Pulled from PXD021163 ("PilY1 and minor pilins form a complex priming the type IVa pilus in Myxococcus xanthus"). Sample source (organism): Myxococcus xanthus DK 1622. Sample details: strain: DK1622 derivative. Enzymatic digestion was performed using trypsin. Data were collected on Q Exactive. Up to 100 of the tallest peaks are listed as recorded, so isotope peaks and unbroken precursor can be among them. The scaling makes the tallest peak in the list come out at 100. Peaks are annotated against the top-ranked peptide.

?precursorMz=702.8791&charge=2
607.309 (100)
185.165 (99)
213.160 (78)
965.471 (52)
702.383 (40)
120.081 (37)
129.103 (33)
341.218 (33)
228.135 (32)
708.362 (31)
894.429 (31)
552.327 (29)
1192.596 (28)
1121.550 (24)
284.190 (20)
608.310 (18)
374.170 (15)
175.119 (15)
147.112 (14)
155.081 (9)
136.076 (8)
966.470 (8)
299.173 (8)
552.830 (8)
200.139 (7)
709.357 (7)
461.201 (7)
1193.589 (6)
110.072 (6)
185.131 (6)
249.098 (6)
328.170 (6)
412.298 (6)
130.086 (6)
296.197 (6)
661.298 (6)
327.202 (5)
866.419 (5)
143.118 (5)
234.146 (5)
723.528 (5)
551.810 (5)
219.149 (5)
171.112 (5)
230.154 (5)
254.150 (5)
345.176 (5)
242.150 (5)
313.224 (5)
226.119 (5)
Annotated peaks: 147.112 -> y1 +K, 234.146 -> y2 +S, 607.309 -> y5 +PFE, 708.362 -> y6 +T, 894.429 -> y7 +W, 965.471 -> y8 +A, 1121.550 -> y10 +GV, 1192.596 -> y11 +A, 213.160 -> b2 +VL, 341.218 -> b4 +AG, 129.103 -> y1-H2O, 130.086 -> y1-NH3, 345.176 -> y3-H2O, 185.165 -> a2, 313.224 -> a4, 143.118 -> int. VA-CO, 171.112 -> int. VA, 228.135 -> int. AGV, 242.150 -> int. LAG, 299.173 -> int. AGVA, 374.170 -> int. PFE, 461.201 -> int. PFES, 120.081 -> immonium F, 608.310 -> y5 isotope, 966.470 -> y8 isotope
Proposed peptides:
* VLAGVAWTPFESK - 0.99
Mods: none
Molecular formula: C67H101N15O18
Calculated mass: 1403.7449 Da
Share of listed intensity explained: 75%
Bond coverage: 9 of 12
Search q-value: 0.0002
Protein's organism: Myxococcus xanthus
Order taken from the database: V1-L2, P9-E11